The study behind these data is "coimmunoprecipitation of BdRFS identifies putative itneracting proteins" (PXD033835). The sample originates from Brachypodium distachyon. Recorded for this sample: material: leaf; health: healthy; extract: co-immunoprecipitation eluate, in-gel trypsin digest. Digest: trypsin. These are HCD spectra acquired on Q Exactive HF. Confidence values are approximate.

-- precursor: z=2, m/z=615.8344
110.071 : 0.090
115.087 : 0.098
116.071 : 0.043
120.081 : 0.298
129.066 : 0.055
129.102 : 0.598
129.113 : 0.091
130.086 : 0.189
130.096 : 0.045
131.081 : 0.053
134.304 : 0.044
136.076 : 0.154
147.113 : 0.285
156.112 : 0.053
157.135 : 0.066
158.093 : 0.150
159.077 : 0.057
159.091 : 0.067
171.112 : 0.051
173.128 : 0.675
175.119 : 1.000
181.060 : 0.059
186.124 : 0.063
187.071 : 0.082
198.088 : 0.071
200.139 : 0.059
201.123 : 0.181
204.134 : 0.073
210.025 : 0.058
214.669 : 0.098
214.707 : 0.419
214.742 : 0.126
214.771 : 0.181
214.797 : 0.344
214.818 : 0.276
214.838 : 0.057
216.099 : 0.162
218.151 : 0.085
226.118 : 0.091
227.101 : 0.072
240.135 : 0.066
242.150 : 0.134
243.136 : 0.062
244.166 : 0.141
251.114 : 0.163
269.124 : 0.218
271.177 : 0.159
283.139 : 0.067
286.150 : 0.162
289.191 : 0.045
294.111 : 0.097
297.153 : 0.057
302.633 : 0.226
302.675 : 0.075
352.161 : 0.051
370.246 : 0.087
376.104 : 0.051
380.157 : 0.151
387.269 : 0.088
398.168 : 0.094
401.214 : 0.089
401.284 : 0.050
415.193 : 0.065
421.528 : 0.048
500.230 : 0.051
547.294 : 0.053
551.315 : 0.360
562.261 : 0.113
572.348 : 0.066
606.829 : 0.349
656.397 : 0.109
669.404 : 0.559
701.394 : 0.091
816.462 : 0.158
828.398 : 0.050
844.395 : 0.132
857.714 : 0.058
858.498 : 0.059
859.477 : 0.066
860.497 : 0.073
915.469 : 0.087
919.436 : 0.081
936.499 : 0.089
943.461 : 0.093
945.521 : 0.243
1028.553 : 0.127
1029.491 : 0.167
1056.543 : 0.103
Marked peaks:
- 175.119: y1 +R
- 387.269: y3 +VL
- 572.348: y5 +GQ
- 669.404: y6 +P
- 816.462: y7 +F
- 945.521: y8 +E
- 551.315: y9^2 +R
- 286.150: b2 +ER
- 415.193: b3 +E
- 562.261: b4 +F
- 844.395: b7 +PGQ
- 943.461: b8 +V
- 1056.543: b9 +L
- 158.093: y1-17
- 271.177: y2-17
- 370.246: y3-17
- 269.124: b2-17
- 398.168: b3-17
- 915.469: a8
- 1028.553: a9
- 606.829: precursor-18^2
- 283.139: internal PGQ
- 120.081: immonium F
- 129.113: immonium R
Peptide call: EREFPGQVLR, confident
PTMs: none | Formula: C54H87N17O16 | Monoisotopic mass: 1229.6517 Da | Intensity explained: 39% | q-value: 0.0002 | Species: Brachypodium distachyon | Measured neutral mass: 1229.654 Da | Residues the ladder does not order: G6-Q7